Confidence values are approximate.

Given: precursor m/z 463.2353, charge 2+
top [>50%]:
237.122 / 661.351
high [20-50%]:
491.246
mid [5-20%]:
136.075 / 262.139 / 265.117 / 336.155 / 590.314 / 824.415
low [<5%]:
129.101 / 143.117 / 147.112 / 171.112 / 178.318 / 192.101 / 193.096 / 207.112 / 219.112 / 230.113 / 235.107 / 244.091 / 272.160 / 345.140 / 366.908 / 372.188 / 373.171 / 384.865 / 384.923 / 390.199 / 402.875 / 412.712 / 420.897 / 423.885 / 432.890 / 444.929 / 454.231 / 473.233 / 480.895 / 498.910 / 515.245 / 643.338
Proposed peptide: TYAVTQDK
How sure: near certain
Molecular formula: C40H64N10O15; Mass error: +0.8 ppm; Intensity explained: 91%; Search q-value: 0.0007; Precursor neutral mass: 924.456 Da; Order not shown by the fragments: none
Peak identities: 147.112: y1; 262.139: y2; 390.199: y3; 491.246: y4; 590.314: y5; 661.351: y6; 824.415: y7; 412.712: y7(2+); 265.117: b2; 336.155: b3; 129.101: y1-H2O; 372.188: y3-H2O; 373.171: y3-NH3; 473.233: y4-H2O; 643.338: y6-H2O; 237.122: a2; 454.231: parent-H2O(2+); 143.117: AV-CO internal; 171.112: AV internal; 207.112: YA-CO internal; 230.113: TQ internal; 235.107: YA internal; 244.091: QD internal; 272.160: AVT internal; 345.140: TQD internal; 136.075: immonium Y

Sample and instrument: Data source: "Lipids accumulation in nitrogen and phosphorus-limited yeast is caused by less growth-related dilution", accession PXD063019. The study covers Yarrowia lipolytica and Rhodotorula toruloides. Recorded for this sample: strain: IFO0880; material: cells; method: label-free data-dependent acquisition, Orbitrap Fusion Lumos. Proteolysis was carried out with trypsin. Precursors were fragmented using HCD.